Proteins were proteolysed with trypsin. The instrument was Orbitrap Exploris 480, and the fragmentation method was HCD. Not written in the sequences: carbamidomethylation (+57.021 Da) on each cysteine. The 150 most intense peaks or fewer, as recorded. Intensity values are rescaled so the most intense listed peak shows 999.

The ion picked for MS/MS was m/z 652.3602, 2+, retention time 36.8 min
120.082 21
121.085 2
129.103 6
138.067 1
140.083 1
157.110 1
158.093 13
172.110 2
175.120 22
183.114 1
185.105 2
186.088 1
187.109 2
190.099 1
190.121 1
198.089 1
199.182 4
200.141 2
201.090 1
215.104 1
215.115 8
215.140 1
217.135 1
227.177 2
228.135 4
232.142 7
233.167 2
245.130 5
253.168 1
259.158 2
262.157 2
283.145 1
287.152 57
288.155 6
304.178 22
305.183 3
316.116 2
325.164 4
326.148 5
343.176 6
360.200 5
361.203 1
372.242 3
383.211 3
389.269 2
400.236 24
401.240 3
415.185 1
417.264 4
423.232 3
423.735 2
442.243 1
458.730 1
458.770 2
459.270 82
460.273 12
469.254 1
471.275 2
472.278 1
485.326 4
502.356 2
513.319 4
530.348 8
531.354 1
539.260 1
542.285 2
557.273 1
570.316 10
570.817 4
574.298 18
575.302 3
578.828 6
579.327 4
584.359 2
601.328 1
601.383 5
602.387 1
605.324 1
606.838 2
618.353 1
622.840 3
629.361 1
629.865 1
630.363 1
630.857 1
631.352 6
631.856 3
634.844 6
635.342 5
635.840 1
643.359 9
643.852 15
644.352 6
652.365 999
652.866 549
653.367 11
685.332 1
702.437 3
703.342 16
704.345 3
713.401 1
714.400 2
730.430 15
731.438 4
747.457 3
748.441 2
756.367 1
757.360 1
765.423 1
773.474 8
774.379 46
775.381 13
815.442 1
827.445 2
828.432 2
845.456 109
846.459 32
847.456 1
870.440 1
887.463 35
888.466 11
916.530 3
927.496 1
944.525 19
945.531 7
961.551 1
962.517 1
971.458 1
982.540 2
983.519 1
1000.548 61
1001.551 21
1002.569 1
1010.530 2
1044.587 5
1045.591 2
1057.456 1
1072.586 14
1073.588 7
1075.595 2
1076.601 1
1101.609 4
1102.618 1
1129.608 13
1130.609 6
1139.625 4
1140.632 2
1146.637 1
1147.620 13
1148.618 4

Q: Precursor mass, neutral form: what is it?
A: The value is 1302.706 Da, the product of (m/z − 1.00728) and 2.

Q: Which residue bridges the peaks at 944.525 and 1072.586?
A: The difference is 128.061, which corresponds to glutamine (Q), residue mass 128.059.

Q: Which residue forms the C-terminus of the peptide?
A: Arginine, R.

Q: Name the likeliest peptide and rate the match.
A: FRLIAEDVQGR
Confidence: very high, 99%

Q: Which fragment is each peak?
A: 120.08 Imm-F, 121.09 Imm-F isotope, 157.11 y1-18, 158.09 y1-17, 175.12 y1, 186.09 int(QG), 187.11 int(DV-28), 199.18 int(LI-28), 200.14 int(VQ-28), 201.09 int(AE), 215.10 int(DV), 215.12 y2-17, 227.18 int(LI), 228.14 int(VQ), 232.14 y2, 287.15 b2-17, 288.16 b2-17 isotope, 304.18 b2, 305.18 b2 isotope, 316.12 int(AED), 343.18 y3-17, 360.20 y3, 361.20 y3 isotope, 389.27 a3, 400.24 b3-17, 401.24 b3-17 isotope, 415.19 int(AEDV), 417.26 b3, 423.23 b7^2+, 423.74 b7^2+ isotope, 442.24 y4-17, 459.27 y4, 460.27 y4 isotope, 502.36 a4, 513.32 b4-17, 530.35 b4, 531.35 b4 isotope, 557.27 y5-17, 570.32 y10-17^2+, 570.82 y10-17^2+ isotope, 574.30 y5, 575.30 y5 isotope, 578.83 y10^2+, 579.33 y10^2+ isotope, 584.36 b5-17, 601.38 b5, 602.39 b5 isotope, 643.36 p-18^2+, 643.85 p-17^2+, 644.35 p-17^2+ isotope, 652.37 p^2+, 652.87 p^2+ isotope, 653.37 p^2+ 2nd isotope, 685.33 y6-18, 702.44 a6, 703.34 y6, 704.35 y6 isotope, 713.40 b6-17, 730.43 b6, 731.44 b6 isotope, 756.37 y7-18, 774.38 y7, 775.38 y7 isotope, 827.45 b7-18, 828.43 b7-17, 845.46 b7, 846.46 b7 isotope, 847.46 b7 2nd isotope, 870.44 y8-17, 887.46 y8, 888.47 y8 isotope, 916.53 a8, 927.50 b8-17, 944.53 b8, 945.53 b8 isotope, 982.54 y9-18, 983.52 y9-17, 1000.55 y9, 1001.55 y9 isotope, 1044.59 a9, 1045.59 a9 isotope, 1072.59 b9, 1073.59 b9 isotope, 1101.61 a10, 1102.62 a10 isotope, 1129.61 b10, 1130.61 b10 isotope, 1139.63 y10-17, 1140.63 y10-17 isotope

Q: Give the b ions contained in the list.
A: b2, b3, b4, b5, b6, b7, b8, b9 and b10.

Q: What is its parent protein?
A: Small ribosomal subunit protein eS1 (LOC113498677, A0A7E5W2S7), residues 87 to 97.

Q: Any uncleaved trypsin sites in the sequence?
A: missed=1; after R2.

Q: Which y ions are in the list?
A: y1, y2, y3, y4, y5, y6, y7, y8, y9 and y10.